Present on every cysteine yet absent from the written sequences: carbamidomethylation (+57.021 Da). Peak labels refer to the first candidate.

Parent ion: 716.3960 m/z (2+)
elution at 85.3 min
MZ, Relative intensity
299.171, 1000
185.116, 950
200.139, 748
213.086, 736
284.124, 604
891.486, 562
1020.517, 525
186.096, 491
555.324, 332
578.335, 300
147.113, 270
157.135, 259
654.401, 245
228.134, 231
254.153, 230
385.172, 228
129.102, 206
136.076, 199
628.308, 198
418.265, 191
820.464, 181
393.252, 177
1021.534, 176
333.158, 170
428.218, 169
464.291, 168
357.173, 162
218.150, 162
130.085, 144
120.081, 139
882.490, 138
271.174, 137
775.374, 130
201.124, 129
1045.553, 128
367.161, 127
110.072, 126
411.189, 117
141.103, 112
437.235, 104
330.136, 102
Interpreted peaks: 147.113 = y1 +K, 393.252 = y3 +FV, 464.291 = y4 +A, 578.335 = y5 +N, 820.464 = y7 +EI, 891.486 = y8 +A, 1020.517 = y9 +E, 299.171 = b3 +IAN, 129.102 = y1-H2O, 130.085 = y1-NH3, 1021.534 = b10-H2O, 157.135 = a2, 271.174 = a3, 333.158 = NAF internal, 428.218 = ANIE internal, 120.081 = F immonium
Candidate peptides:
1. IANIEAEINAFVK (99%)
Monoisotopic mass: 1430.7769 Da | Explained intensity: 40% | Observed mass: 1430.777 Da

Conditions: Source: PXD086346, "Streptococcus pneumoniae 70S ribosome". Material from Streptococcus pneumoniae TIGR4 was analysed. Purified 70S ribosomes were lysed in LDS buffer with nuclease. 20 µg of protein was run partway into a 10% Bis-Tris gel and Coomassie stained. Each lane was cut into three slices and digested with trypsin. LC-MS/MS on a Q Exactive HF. The proteins underwent trypsin digestion. The instrument in this experiment was Q Exactive HF.